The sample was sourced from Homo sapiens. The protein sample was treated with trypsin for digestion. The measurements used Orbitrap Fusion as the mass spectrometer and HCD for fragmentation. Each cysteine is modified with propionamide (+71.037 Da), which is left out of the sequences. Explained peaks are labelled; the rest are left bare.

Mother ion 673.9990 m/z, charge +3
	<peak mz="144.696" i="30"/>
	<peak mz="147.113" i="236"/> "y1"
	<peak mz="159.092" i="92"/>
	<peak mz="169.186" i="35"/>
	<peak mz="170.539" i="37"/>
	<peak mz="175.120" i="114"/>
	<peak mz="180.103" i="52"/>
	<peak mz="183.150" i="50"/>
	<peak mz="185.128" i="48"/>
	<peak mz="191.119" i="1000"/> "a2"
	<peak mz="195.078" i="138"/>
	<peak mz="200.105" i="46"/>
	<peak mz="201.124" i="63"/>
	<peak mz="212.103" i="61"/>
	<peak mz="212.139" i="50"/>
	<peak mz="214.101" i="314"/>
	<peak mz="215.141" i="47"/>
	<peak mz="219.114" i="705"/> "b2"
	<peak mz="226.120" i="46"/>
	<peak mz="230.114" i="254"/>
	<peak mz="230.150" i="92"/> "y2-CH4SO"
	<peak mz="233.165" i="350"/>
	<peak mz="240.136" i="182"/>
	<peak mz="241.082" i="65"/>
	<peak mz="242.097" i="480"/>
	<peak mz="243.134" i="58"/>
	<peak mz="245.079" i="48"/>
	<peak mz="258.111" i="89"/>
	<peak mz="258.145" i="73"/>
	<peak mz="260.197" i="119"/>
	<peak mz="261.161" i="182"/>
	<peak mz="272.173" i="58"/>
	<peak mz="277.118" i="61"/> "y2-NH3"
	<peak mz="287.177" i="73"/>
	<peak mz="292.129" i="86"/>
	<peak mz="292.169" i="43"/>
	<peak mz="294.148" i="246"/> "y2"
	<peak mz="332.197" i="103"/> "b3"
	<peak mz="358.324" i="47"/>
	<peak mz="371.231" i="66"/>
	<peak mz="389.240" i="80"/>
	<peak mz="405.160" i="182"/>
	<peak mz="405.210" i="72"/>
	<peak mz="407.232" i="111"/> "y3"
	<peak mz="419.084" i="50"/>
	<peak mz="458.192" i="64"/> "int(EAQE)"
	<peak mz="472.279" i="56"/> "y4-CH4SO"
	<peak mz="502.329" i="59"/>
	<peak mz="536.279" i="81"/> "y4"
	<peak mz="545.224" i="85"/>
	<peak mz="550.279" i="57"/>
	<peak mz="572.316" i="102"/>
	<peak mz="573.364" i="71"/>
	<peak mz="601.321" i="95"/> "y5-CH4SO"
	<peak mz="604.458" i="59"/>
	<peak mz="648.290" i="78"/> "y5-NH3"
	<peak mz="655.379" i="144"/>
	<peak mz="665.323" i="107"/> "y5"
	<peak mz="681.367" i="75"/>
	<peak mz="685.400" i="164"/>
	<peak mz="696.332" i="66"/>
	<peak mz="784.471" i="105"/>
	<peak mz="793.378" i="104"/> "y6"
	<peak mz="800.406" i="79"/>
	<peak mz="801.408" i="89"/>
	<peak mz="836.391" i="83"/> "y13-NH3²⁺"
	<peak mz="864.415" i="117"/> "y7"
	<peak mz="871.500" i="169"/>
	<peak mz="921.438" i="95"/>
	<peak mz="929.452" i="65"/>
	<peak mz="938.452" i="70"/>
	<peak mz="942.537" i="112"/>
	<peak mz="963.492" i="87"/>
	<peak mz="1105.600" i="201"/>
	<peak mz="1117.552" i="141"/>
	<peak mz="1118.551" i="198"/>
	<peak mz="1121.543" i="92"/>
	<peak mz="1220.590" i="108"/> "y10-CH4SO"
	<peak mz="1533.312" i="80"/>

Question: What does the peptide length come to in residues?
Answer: Its length is 16 residues.

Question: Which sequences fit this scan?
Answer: AFLFEKYQEAQEEIM(ox)K, near certain